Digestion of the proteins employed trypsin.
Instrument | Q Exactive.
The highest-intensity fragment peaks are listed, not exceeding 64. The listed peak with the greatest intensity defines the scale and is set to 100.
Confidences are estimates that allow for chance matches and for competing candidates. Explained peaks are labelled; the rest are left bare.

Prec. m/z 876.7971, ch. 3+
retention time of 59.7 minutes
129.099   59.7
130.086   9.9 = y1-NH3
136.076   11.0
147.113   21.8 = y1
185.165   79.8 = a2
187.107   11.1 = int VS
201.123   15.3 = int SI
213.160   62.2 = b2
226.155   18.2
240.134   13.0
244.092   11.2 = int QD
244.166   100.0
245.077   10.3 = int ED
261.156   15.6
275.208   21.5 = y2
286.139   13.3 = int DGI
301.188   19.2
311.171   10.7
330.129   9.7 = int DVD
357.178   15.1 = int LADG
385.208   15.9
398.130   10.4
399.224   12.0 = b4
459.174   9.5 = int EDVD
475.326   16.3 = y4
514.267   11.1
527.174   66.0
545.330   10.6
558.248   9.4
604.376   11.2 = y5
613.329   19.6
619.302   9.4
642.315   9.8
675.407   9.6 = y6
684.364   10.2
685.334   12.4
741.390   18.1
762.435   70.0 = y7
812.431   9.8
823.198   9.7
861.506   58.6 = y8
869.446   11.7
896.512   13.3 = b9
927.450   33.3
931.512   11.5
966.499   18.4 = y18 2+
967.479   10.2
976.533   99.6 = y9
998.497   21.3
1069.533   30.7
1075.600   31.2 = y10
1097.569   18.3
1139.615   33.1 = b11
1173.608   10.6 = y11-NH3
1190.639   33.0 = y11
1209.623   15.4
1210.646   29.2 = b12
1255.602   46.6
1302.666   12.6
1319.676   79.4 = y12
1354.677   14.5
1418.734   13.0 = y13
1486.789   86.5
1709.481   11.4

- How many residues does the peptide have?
  A total of 25 residues.

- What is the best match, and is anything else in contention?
  VLADGIQKAQDAVEDVDVSAESIKK [firm, 99%]

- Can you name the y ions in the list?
  y1, y2, y4, y5, y6, y7, y8, y9, y10, y11, y12, y13 and y18.

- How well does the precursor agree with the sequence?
  Taking 876.7957 as the calculated m/z, the error equals +1.6 ppm.

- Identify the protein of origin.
  Asr2p (ASR2, A0A1D8PTU7), residues 101 to 125.

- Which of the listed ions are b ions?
  b2, b4, b9, b11 and b12.